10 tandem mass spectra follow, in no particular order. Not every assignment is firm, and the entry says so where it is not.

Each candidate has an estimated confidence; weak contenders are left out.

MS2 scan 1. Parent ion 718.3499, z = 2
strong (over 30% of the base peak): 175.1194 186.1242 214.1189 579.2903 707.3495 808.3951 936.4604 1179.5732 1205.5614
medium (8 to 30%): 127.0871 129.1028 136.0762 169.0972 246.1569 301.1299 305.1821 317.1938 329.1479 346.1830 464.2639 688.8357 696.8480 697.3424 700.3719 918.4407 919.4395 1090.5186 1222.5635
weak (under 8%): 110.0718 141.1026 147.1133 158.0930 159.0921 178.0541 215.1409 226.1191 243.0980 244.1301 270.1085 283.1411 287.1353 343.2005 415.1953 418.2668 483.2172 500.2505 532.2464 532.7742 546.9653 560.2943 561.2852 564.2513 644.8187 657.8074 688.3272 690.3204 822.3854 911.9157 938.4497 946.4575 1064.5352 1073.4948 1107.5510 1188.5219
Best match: NVDK(+43.01)QTQDFAAR
Assignment confidence: highly likely
PTMs: carbamylation on K4 | Precursor error: +0.1 ppm | Intensity explained: 66% | Backbone bonds with an ion: 10 of 11 | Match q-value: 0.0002 | Precursor neutral mass: 1434.685 Da
Identified fragments:
175.1194: y1
246.1569: y2
317.1938: y3
464.2639: y4
579.2903: y5
707.3495: y6
808.3951: y7
936.4604: y8
1107.5510: y9
214.1189: b2
329.1479: b3
500.2505: b4
158.0930: y1-NH3
561.2852: y5-H2O
690.3204: y6-NH3
918.4407: y8-H2O
919.4395: y8-NH3
1090.5186: y9-NH3
1205.5614: y10-NH3
483.2172: b4-NH3
186.1242: a2
287.1353: int. DK(+43.01)
415.1953: int. DK(+43.01)Q

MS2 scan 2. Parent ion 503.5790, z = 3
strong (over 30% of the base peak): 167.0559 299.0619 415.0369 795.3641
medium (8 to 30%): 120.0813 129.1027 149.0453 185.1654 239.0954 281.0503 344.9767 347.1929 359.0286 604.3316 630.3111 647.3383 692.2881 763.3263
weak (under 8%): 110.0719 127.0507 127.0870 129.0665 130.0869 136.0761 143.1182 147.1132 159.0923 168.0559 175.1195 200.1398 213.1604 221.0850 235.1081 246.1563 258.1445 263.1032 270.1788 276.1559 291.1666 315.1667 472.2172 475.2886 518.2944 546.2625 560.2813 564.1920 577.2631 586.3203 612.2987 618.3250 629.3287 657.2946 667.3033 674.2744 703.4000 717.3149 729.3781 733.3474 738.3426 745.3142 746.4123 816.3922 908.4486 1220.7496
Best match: AKDFDDAVD(+57.02)KAEK
Assignment confidence: more likely than not
Precursor neutral mass: 1507.715 Da
Identified fragments:
147.1132: y1
276.1559: y2
347.1929: y3
475.2886: y4
647.3383: y5
746.4123: y6
200.1398: b2
315.1667: b3
577.2631: b5
692.2881: b6
763.3263: b7
129.1027: y1-H2O
130.0869: y1-NH3
258.1445: y2-H2O
629.3287: y5-H2O
630.3111: y5-NH3
729.3781: y6-NH3
674.2744: b6-H2O
745.3142: b7-H2O
120.0813: F immonium

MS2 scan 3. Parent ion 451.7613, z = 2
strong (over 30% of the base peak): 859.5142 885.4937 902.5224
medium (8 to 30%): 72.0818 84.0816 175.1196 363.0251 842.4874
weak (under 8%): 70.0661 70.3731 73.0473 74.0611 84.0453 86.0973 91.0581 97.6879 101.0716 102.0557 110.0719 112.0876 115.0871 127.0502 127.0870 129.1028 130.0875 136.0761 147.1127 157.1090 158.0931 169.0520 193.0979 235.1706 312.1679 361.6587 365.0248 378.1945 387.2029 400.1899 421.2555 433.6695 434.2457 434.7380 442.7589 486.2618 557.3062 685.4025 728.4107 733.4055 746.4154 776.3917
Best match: RTEGIK(+43.01)R
Assignment confidence: about even
Precursor neutral mass: 901.508 Da
Identified fragments:
175.1196: y1
746.4154: y6
387.2029: b3
557.3062: b5
728.4107: b6
157.1090: y1-H2O
158.0931: y1-NH3
442.7589: parent-H2O++
902.5224: parent
74.0611: T immonium
84.0453: E-H2O immonium
86.0973: L/I immonium
102.0557: E immonium
112.0876: R-NH3 immonium

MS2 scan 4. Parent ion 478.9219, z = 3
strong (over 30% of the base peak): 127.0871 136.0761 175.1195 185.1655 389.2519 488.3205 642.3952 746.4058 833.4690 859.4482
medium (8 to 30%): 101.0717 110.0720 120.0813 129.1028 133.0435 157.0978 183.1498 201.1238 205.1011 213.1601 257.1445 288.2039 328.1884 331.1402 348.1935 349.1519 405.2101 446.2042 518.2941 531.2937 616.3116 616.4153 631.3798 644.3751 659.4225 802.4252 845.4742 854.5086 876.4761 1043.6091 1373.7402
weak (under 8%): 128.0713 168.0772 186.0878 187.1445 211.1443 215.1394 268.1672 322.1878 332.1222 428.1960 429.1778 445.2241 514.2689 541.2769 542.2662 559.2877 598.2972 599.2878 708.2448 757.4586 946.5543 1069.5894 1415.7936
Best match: QGYPIGC(+57.02)K(+43.01)VTLR
Assignment confidence: highly likely
PTMs: carbamidomethylation on C7 and carbamylation on K8 | Precursor error: -0.7 ppm | Intensity explained: 54% | Backbone bonds with an ion: 10 of 11 | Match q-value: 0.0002 | Precursor neutral mass: 1433.744 Da
Identified fragments:
175.1195: y1
288.2039: y2
389.2519: y3
488.3205: y4
659.4225: y5
876.4761: y7
186.0878: b2
349.1519: b3
446.2042: b4
559.2877: b5
616.3116: b6
642.3952: y5-NH3
802.4252: y6-NH3
859.4482: y7-NH3
1069.5894: y9-NH3
168.0772: b2-H2O
331.1402: b3-H2O
332.1222: b3-NH3
428.1960: b4-H2O
429.1778: b4-NH3
541.2769: b5-H2O
542.2662: b5-NH3
598.2972: b6-H2O
599.2878: b6-NH3
101.0717: a1
531.2937: a5
183.1498: int. PI-CO
187.1445: int. TL-CO
201.1238: int. VT
211.1443: int. PI
215.1394: int. TL
268.1672: int. PIG
133.0435: C(cam) immonium
136.0761: Y immonium

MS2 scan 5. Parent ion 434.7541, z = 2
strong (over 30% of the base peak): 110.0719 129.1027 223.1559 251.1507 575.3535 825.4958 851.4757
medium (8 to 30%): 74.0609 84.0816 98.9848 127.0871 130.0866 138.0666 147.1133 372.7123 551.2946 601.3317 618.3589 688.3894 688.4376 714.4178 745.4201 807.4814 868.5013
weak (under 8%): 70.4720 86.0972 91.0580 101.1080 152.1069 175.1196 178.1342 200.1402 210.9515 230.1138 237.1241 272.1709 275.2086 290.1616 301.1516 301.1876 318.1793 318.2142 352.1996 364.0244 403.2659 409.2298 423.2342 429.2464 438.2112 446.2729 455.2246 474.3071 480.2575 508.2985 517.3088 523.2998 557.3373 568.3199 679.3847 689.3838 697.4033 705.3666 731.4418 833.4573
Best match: HITAGAK(+43.01)K
Assignment confidence: highly likely
PTMs: carbamylation on K7 | Precursor error: +1.1 ppm | Intensity explained: 58% | Backbone bonds with an ion: 7 of 7 | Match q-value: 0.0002 | Precursor neutral mass: 867.494 Da
Identified fragments:
147.1133: y1
318.2142: y2
446.2729: y4
517.3088: y5
618.3589: y6
731.4418: y7
251.1507: b2
352.1996: b3
423.2342: b4
480.2575: b5
551.2946: b6
129.1027: y1-H2O
130.0866: y1-NH3
301.1876: y2-NH3
429.2464: y4-NH3
601.3317: y6-NH3
714.4178: y7-NH3
705.3666: b7-NH3
223.1559: a2
523.2998: a6
868.5013: parent
230.1138: int. TAG
301.1516: int. TAGA
74.0609: T immonium
84.0816: K-NH3 immonium
86.0972: L/I immonium
101.1080: K immonium
110.0719: H immonium

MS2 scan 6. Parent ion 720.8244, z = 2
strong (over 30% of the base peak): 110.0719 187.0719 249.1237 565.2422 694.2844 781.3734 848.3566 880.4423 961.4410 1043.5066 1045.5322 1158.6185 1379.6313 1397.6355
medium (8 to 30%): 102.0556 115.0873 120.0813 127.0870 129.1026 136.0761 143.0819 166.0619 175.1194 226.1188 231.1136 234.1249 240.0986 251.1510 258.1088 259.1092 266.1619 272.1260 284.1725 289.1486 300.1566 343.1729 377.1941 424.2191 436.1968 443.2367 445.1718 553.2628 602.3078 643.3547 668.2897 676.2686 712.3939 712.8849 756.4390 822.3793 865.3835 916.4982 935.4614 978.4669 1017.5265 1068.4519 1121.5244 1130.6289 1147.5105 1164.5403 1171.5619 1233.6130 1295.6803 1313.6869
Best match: EFGELK(+43.01)EETC(+57.02)R
Assignment confidence: highly likely
PTMs: carbamylation on K6 and carbamidomethylation on C10 | Precursor error: -0.6 ppm | Intensity explained: 33% | Backbone bonds with an ion: 7 of 10 | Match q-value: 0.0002 | Precursor neutral mass: 1439.634 Da
Identified fragments:
175.1194: y1
436.1968: y3
565.2422: y4
694.2844: y5
865.3835: y6
978.4669: y7
1164.5403: y9
676.2686: y5-H2O
848.3566: y6-NH3
961.4410: y7-NH3
1147.5105: y9-NH3
259.1092: b2-H2O
445.1718: b4-H2O
102.0556: a1
249.1237: a2
300.1566: int. GEL
120.0813: F immonium

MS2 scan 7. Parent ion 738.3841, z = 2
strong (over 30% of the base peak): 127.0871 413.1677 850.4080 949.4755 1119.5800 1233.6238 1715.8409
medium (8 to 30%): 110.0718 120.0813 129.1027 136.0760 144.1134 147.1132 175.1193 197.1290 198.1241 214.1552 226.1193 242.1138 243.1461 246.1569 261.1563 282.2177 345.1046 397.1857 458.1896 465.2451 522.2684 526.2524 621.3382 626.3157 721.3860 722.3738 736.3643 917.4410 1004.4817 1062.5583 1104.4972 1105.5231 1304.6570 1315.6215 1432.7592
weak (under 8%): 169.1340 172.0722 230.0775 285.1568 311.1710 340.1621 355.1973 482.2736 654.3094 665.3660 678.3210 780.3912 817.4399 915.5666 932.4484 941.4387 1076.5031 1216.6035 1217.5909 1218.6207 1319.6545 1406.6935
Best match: K(+43.01)ANGLVNDVFEAR
Assignment confidence: about even
Also possible: (+43.01)-KANGLVNDVFEAR (less likely)
Precursor neutral mass: 1474.754 Da
Identified fragments for the leading candidate:
175.1193: y1
246.1569: y2
522.2684: y4
621.3382: y5
736.3643: y6
850.4080: y7
949.4755: y8
1062.5583: y9
1119.5800: y10
1233.6238: y11
1304.6570: y12
243.1461: b2
932.4484: y8-NH3
1216.6035: y11-NH3
226.1193: b2-NH3
340.1621: b3-NH3
397.1857: b4-NH3
144.1134: a1
172.0722: int. NG
230.0775: int. ND
285.1568: int. NGL
120.0813: F immonium

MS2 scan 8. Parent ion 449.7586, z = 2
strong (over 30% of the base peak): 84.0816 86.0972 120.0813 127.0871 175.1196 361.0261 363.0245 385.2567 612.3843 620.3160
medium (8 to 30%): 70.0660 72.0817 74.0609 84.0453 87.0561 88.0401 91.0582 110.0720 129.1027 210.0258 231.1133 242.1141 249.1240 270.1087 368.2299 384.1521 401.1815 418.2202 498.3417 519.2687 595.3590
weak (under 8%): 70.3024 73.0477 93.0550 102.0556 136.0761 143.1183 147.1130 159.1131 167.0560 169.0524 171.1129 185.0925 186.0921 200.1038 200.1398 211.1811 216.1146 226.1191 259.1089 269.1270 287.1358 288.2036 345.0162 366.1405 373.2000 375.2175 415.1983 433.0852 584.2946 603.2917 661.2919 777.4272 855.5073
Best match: DK(+43.01)NIPIR
Assignment confidence: more likely than not
Also possible: (+43.01)-DKNIPIR (less likely)
Precursor neutral mass: 897.503 Da
Identified fragments for the leading candidate:
175.1196: y1
288.2036: y2
385.2567: y3
498.3417: y4
612.3843: y5
287.1358: b2
401.1815: b3
368.2299: y3-NH3
595.3590: y5-NH3
269.1270: b2-H2O
270.1087: b2-NH3
384.1521: b3-NH3
249.1240: b4-NH3++
88.0401: a1
70.0660: P immonium
86.0972: L/I immonium
87.0561: N immonium

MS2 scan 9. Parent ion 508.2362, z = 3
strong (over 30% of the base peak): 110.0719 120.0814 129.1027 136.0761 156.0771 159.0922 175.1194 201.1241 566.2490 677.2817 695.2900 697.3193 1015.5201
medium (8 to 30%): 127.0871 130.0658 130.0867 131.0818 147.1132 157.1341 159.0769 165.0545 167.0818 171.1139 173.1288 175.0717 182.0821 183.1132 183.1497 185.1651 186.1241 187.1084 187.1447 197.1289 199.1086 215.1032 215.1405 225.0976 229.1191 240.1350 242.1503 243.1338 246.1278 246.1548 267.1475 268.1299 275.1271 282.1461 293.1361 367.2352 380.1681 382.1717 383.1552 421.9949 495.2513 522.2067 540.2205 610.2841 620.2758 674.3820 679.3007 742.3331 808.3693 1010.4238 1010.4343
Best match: QGVDLN(+0.98)SIEWSHH
Assignment confidence: almost certain
PTMs: deamidation on N6 | Precursor error: +1.3 ppm | Intensity explained: 38% | Backbone bonds with an ion: 7 of 12 | Precursor neutral mass: 1521.687 Da
Identified fragments:
156.0771: y1
293.1361: y2
380.1681: y3
566.2490: y4
695.2900: y5
808.3693: y6
1010.4343: y8
275.1271: y2-H2O
677.2817: y5-H2O
267.1475: b3-H2O
268.1299: b3-NH3
382.1717: b4-H2O
383.1552: b4-NH3
610.2841: b6-H2O
697.3193: b7-H2O
540.2205: int. EWSH
110.0719: H immonium
159.0922: W immonium

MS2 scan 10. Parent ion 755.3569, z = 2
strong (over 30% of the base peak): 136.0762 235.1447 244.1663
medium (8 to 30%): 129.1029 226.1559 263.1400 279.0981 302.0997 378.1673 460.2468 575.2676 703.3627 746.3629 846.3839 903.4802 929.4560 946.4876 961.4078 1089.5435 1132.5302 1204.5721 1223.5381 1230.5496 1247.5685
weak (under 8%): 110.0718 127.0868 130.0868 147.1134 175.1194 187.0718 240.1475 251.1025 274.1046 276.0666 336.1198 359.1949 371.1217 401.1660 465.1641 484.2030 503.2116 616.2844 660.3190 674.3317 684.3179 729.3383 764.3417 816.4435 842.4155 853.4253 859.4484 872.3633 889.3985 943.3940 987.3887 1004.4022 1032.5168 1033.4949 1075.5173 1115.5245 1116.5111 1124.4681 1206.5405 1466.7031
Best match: VYDGESLK(+43.01)DTDPK
Assignment confidence: highly likely
PTMs: carbamylation on K8 | Precursor error: -0.1 ppm | Intensity explained: 72% | Backbone bonds with an ion: 11 of 12 | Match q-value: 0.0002 | Precursor neutral mass: 1508.699 Da
Identified fragments:
147.1134: y1
244.1663: y2
359.1949: y3
460.2468: y4
575.2676: y5
746.3629: y6
859.4484: y7
946.4876: y8
1075.5173: y9
1132.5302: y10
1247.5685: y11
263.1400: b2
378.1673: b3
764.3417: b7
129.1029: y1-H2O
130.0868: y1-NH3
226.1559: y2-H2O
729.3383: y6-NH3
842.4155: y7-NH3
929.4560: y8-NH3
1115.5245: y10-NH3
1230.5496: y11-NH3
235.1447: a2
187.0718: int. GE
251.1025: int. YD-CO
274.1046: int. GES
279.0981: int. YD
302.0997: int. DGE
336.1198: int. YDG
465.1641: int. YDGE
503.2116: int. K(+43.01)DTD
136.0762: Y immonium

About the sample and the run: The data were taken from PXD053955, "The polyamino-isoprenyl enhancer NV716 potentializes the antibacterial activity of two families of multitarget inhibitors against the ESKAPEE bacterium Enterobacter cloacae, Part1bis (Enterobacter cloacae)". The origin of the sample is Enterobacter cloacae. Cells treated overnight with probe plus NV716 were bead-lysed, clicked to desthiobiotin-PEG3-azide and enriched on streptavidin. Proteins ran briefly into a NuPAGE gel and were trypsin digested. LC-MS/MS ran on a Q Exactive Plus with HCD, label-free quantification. Digested with trypsin. Measured on Q Exactive Plus. These are deconvoluted peaks, so an ion of higher charge, the precursor included, can appear at its 1+ m/z.